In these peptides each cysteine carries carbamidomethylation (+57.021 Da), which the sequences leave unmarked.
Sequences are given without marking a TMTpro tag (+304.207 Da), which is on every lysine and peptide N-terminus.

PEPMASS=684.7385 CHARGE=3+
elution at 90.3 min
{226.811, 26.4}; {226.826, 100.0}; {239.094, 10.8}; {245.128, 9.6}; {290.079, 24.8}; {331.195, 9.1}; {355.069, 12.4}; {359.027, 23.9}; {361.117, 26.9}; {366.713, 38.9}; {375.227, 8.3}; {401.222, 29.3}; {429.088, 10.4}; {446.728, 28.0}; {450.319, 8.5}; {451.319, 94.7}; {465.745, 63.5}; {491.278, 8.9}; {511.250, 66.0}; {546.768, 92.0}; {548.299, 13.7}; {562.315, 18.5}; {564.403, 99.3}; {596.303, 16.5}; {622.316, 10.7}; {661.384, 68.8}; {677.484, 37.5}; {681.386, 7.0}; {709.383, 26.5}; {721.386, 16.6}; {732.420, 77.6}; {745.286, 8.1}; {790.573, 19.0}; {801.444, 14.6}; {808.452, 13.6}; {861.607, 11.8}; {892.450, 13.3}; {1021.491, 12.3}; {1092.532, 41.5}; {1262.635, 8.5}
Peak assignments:
- int. CE, 290.079
- int. ACE, 361.117
- y(1), 451.319
- b(2), 491.278
- b(3), 548.299
- y(2), 564.403
- b(4), 661.384
- y(3), 677.484
- b(5), 732.420
- y(4), 790.573
- y(5), 861.607
- b(6), 892.450
- b(7), 1021.491
- b(8), 1092.532
- b(10), 1262.635
Peptide call: GEGIACEAVALLIK
Confidence in the match: high, 99%
Close rivals: none found
Mods: only the fixed ones
Error: -0.4 ppm
Share of listed intensity explained: 45%
Bonds covered: 12 of 13
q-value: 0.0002
Precursor neutral mass: 2051.194 Da

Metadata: enzyme=trypsin. Spectra were acquired on Orbitrap Fusion Lumos.